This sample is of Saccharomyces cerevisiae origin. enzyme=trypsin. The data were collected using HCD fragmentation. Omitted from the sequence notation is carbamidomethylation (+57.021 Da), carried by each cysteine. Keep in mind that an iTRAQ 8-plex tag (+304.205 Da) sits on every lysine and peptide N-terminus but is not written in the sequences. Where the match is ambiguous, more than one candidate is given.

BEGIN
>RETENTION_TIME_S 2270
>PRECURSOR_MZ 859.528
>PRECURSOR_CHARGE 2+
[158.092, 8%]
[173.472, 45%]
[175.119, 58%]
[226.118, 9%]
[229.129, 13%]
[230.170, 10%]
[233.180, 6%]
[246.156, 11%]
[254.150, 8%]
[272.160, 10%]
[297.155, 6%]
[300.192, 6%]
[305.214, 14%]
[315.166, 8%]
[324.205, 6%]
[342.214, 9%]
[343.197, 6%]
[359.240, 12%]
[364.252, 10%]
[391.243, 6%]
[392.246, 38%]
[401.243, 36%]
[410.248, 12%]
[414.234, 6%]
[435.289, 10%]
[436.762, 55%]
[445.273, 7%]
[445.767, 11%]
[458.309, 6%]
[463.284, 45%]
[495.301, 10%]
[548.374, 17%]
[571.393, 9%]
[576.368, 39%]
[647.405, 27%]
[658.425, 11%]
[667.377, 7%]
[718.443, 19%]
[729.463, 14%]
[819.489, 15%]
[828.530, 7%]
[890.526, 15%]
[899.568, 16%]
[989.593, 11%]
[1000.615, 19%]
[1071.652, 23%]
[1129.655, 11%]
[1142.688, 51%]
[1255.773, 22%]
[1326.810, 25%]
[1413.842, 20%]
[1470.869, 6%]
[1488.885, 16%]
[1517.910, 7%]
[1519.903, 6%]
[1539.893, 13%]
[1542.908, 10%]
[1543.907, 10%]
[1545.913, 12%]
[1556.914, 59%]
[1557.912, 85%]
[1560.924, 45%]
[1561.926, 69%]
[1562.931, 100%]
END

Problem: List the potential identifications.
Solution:
  SAIAATAVASLVLAR (firm)

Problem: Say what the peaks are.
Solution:
158.092: y1-NH3
175.119: y1
229.129: y2-NH3
246.156: y2
254.150: int(TAV-H2O)
272.160: int(TAV)
300.192: int(SLV)
305.214: tag ion
315.166: int(AATA)
342.214: y3-NH3
343.197: int(ATAV)
359.240: y3
364.252: a1
392.246: b1
435.289: a2
445.273: b2-H2O
458.309: y4
463.284: b2
548.374: a3
571.393: y5
576.368: b3
647.405: b4
658.425: y6
718.443: b5
729.463: y7
819.489: b6
828.530: y8
890.526: b7
899.568: y9
989.593: b8
1000.615: y10
1071.652: y11
1129.655: b10-H2O
1142.688: y12
1255.773: y13
1326.810: y14

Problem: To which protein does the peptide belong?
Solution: Large ribosomal subunit protein uL4A (RPL4A, P10664), residues 124 to 138 (other genes whose proteins hold it: 1).

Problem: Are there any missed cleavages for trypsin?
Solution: None were missed.

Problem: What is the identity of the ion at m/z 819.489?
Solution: The ion b6 accounts for m/z 819.489: the first 6 residues (SAIAAT), charge 1+.

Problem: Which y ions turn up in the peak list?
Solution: y1, y2, y3, y4, y5, y6, y7, y8, y9, y10, y11, y12, y13 and y14.